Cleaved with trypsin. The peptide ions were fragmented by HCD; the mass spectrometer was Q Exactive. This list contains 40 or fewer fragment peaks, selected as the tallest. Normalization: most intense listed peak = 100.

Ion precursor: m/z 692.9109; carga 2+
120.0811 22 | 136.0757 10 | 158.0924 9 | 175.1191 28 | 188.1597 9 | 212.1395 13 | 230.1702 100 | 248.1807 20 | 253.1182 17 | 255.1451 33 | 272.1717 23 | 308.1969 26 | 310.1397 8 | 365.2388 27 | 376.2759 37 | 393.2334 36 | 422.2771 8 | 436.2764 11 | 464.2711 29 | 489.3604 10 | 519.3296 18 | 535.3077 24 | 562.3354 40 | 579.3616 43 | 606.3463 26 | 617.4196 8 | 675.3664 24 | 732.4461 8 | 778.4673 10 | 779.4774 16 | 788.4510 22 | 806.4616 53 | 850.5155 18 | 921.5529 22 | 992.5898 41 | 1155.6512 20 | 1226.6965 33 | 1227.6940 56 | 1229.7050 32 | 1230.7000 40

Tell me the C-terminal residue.
R, arginine.

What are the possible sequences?
(+229.16)-YAAASLPPLPR 99%

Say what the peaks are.
intact tag at 230.1702 | b6 at 806.4616 | y5 at 579.3616 | y10 at 992.5898 | y5-NH3 at 562.3354 | b1 at 393.2334 | y2-NH3 at 255.1451 | b2 at 464.2711 | y1 at 175.1191 | a1 at 365.2388 | b4 at 606.3463 | internal LPP at 308.1969 | b3 at 535.3077 | b5-H2O at 675.3664 | y2 at 272.1717 | b6-H2O at 788.4510 | y9 at 921.5529 | y8 at 850.5155 | y7 at 779.4774 | a2 at 436.2764 | a6 at 778.4673 | imm(Y) at 136.0757 | y1-NH3 at 158.0924

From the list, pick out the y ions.
y1, y2, y5, y7, y8, y9 and y10.